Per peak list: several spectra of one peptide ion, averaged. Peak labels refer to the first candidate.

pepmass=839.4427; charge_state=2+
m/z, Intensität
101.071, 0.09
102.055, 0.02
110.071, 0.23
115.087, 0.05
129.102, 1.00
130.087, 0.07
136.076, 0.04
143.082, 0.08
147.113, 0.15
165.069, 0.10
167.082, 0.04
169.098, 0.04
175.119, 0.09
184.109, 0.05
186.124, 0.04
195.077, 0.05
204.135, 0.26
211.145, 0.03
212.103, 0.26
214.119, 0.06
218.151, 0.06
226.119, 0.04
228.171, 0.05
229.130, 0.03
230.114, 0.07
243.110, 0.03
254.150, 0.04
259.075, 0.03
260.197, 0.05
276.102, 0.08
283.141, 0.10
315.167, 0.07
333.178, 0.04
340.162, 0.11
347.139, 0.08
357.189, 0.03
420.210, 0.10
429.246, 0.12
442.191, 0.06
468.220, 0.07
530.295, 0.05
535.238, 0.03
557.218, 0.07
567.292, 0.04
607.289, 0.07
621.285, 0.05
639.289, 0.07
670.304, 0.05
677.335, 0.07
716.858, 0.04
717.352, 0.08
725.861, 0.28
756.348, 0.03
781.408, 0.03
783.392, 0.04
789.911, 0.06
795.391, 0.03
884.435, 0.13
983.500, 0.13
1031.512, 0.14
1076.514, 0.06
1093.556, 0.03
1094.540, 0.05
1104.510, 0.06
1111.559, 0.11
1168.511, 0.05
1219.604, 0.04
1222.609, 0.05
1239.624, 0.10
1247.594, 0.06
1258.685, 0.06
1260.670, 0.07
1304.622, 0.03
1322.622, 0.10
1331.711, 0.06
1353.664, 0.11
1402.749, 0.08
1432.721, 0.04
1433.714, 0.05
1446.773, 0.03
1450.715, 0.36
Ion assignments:
  147.11 y(1)
  204.14 y(2)
  333.18 y(3)
  420.21 y(4)
  557.22 y(5)
  670.30 y(6)
  783.39 y(7)
  884.44 y(8)
  983.50 y(9)
  1111.56 y(10)
  1239.62 y(11)
  1353.66 y(12)
  677.34 y(12)(2+)
  1450.72 y(13)
  725.86 y(13)(2+)
  789.91 y(14)(2+)
  228.17 b(2)
  1258.69 b(11)
  129.10 y(1)-18
  130.09 y(1)-17
  186.12 y(2)-18
  315.17 y(3)-18
  1093.56 y(10)-18
  1094.54 y(10)-17
  1432.72 y(13)-18
  716.86 y(13)-18(2+)
  717.35 y(13)-17(2+)
  211.15 b(2)-17
  340.16 internal-PNQ
  468.22 internal-PNQQ
  567.29 internal-PNQQV
  101.07 Q immonium
  102.06 E immonium
  1433.71 y(13)-18 13C
Peptide: VKPNQQVTIIDSEGK, carrying a sodium ion in place of a proton (+21.982 Da) at an undetermined site
Estimated confidence: 0.99
Source protein: Large ribosomal subunit assembly factor BipA (bipA, P0DTT0)
Residues: 231-245
Taxon: Escherichia coli

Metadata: The sample was prepared from Escherichia coli. The technique used to fragment the peptides was HCD.